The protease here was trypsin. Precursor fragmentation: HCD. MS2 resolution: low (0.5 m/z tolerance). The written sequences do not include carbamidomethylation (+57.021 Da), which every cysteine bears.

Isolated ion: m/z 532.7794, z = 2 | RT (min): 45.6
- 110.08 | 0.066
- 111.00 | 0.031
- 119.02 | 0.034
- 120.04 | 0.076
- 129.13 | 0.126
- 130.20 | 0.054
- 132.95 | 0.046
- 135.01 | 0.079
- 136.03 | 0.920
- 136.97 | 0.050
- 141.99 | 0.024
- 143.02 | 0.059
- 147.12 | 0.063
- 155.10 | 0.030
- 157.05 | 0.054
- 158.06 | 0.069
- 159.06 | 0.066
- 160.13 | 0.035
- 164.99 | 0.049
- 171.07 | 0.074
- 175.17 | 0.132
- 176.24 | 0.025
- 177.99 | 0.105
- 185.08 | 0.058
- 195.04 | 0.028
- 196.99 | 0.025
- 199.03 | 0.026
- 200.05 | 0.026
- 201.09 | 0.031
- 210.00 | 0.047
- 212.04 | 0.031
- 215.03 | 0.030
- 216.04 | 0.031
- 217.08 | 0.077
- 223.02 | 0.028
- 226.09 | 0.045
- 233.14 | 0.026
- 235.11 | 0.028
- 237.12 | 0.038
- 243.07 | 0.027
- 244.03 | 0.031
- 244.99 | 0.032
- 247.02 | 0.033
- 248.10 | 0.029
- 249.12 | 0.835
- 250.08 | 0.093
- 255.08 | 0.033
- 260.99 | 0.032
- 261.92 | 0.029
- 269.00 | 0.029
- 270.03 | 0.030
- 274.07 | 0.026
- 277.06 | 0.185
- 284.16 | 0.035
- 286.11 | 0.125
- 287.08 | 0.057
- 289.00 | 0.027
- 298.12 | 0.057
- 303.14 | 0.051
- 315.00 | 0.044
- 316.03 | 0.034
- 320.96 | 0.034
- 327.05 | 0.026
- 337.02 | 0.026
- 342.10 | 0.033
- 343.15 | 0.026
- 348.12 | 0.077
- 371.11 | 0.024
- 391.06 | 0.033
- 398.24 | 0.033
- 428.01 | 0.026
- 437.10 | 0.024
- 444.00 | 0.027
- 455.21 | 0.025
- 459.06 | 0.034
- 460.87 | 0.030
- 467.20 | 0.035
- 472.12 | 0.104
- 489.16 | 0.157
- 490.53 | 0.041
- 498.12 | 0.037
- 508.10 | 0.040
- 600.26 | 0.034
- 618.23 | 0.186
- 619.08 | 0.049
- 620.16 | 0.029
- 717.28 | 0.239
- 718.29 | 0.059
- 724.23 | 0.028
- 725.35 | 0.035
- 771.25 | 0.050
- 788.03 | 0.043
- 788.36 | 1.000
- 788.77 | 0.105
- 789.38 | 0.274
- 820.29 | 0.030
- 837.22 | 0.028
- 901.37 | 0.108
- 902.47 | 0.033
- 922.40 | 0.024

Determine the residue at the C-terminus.
Arginine (R).

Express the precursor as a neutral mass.
1063.544 Da, which is the difference m/z − 1.00728 multiplied by 2.

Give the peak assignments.
y1 +R 175.17 | y2 +Q 303.14 | y3 +W 489.16 | y4 +E 618.23 | y5 +V 717.28 | y6 +A 788.36 | y7 +I 901.37 | b2 +YI 277.06 | b3 +A 348.12 | y1-H2O 157.05 | y1-NH3 158.06 | y2-NH3 286.11 | y3-NH3 472.12 | y4-H2O 600.26 | a2 249.12 | y4 isotope 619.08 | y5 isotope 718.29 | y7 isotope 902.47

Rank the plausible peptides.
  YIAVEWQR (prob. 99%)

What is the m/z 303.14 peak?
m/z 303.14 is identified as y2, representing the last 2 residues (QR), charge 1+.

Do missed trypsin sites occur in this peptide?
No.

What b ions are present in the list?
b2 and b3.